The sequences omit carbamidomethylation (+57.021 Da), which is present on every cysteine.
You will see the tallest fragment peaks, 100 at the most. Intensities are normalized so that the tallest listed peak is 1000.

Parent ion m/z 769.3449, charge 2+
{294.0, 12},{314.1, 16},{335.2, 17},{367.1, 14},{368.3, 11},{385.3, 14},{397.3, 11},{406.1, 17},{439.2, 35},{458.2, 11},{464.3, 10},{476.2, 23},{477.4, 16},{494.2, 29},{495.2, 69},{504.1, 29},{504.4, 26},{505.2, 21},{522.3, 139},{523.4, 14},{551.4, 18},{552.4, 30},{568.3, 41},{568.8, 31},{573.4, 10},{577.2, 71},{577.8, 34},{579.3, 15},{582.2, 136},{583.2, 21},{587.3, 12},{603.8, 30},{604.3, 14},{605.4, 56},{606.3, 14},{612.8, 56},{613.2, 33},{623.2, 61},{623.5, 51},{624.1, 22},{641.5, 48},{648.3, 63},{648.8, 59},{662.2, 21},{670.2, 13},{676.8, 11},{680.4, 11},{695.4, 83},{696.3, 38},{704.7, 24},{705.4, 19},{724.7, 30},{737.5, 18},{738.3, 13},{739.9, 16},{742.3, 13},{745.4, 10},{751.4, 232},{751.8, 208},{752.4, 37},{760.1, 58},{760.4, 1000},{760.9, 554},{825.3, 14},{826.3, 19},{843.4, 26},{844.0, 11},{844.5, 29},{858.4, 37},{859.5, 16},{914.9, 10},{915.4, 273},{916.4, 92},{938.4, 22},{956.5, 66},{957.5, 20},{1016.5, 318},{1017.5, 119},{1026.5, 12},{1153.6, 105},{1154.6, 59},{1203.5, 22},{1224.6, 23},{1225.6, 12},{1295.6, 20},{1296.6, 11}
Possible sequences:
1. ELAAHTGYLSCCR (0.99)
PTMs: only the fixed ones
Calculated monoisotopic mass: 1536.6813 Da
Bond coverage: 9 of 12
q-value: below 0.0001
Species: Prymnesium parvum
Observed mass: 1536.675 Da
Ions assigned: 495.2 y3, 504.4 b5-H2O, 522.3 b5, 523.4 b5+i, 582.2 y4, 583.2 y4+i, 605.4 b6-H2O, 606.3 b6-H2O+i, 612.8 y10(2+), 623.5 b6, 695.4 y5, 696.3 y5+i, 760.4 prec-H2O(2+), 843.4 b8, 858.4 y6, 859.5 y6+i, 915.4 y7, 916.4 y7+i, 938.4 b9-H2O, 956.5 b9, 957.5 b9+i, 1016.5 y8, 1017.5 y8+i, 1153.6 y9, 1154.6 y9+i, 1203.5 b11, 1224.6 y10, 1225.6 y10+i

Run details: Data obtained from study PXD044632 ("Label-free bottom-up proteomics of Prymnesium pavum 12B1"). The sample under study is from Prymnesium parvum. Conditions of this sample: strain: 12B1; material: lyophilized cell pellet; extract: tryptic peptides (urea/SDS lysate). Proteolytic enzyme: trypsin. The peptide ions were fragmented by CID; the mass spectrometer was Orbitrap Fusion. MS2 resolution: low (0.5 m/z tolerance).